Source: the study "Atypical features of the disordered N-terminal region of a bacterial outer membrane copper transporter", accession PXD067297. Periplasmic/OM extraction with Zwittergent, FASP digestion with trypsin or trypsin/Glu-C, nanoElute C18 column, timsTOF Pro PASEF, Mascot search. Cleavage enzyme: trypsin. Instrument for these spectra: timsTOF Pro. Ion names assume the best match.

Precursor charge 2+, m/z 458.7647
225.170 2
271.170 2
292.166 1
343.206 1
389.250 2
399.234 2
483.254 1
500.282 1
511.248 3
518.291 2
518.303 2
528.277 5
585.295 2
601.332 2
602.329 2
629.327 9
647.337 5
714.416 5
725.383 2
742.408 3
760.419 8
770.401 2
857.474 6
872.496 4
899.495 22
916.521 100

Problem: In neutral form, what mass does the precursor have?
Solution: Applying (m/z − 1.00728) × 2 yields 915.515 Da.

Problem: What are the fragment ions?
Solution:
* 389.25 = y3 +TLR
* 518.29 = y4 +E
* 647.34 = y5 +E
* 760.42 = y6 +I
* 399.23 = b3 +RIE
* 528.28 = b4 +E
* 629.33 = b5 +T
* 742.41 = b6 +L
* 500.28 = y4-H2O
* 511.25 = b4-NH3
* 725.38 = b6-NH3
* 601.33 = a5
* 714.42 = a6
* 916.52 = p

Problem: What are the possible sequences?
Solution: RIEETLR, firm

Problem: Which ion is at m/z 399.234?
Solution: m/z 399.234 represents b3, namely the first 3 residues (RIE), charge 1+.

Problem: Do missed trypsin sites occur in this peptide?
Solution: 1; cleavage was missed after R1.

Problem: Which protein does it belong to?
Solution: 3-hydroxyisobutyryl-CoA hydrolase (CCNA_01414, A0A0H3C7V7), residues 204 to 210.

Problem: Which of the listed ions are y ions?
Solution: y3, y4, y5 and y6.